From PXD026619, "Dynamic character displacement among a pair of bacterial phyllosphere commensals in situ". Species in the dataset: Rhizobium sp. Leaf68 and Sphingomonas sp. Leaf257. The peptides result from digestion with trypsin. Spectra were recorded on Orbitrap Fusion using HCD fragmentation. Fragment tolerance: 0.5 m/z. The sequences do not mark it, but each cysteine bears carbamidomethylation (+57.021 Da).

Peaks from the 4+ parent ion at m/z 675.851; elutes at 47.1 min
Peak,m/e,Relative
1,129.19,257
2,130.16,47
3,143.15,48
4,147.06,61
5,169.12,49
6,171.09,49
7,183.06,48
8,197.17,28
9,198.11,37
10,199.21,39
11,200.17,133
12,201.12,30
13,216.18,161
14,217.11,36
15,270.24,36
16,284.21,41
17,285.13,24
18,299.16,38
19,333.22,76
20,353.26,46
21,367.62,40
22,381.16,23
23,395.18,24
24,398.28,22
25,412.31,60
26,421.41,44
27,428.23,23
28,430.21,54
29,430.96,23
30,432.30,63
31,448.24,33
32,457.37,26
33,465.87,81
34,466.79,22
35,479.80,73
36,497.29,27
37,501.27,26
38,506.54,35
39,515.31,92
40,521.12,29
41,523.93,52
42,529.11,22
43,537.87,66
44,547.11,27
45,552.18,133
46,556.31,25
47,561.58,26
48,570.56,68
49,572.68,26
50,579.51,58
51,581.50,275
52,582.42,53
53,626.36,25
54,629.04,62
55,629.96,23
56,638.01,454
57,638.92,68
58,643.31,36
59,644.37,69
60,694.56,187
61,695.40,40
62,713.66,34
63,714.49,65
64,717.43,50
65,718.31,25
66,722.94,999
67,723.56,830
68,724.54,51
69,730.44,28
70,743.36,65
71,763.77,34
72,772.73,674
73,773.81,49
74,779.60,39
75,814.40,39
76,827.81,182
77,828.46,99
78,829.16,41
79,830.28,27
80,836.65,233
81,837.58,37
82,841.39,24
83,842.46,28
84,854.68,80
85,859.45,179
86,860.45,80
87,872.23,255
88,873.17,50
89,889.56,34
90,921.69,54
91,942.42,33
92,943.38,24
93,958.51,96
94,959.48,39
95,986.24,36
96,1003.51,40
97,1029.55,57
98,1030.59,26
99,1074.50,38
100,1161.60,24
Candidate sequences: {"SKPVSGSSEVAQVGIISANGDREVGEK": 0.99}
Calculated monoisotopic mass: 2699.3726 Da | Intensity explained: 56% | Bonds covered: 20 of 26 | Measured neutral mass: 2699.375 Da
Ion assignments:
- y1-H2O+, 129.19
- y1+, 147.06
- b2+, 216.18
- y3+, 333.22
- b4+, 412.31
- y4+, 432.30
- b11++ or y15+++, 515.31
- y16-H2O+++, 552.18
- b6+, 556.31
- y11++, 581.50
- y12++, 638.01
- b7+, 643.31
- y13++, 694.56
- y6+, 717.43
- y6+ 13C, 718.31
- y14++, 722.94
- b8+, 730.44
- y15++, 772.73
- y16-H2O++ or y16-NH3++, 827.81
- y16++, 836.65
- b9+, 859.45
- b9+ 13C, 860.45
- y17++, 872.23
- y8+, 889.56
- b10+, 958.51
- b10+ 13C, 959.48
- y9+, 1003.51
- y10+, 1074.50
- y11+, 1161.60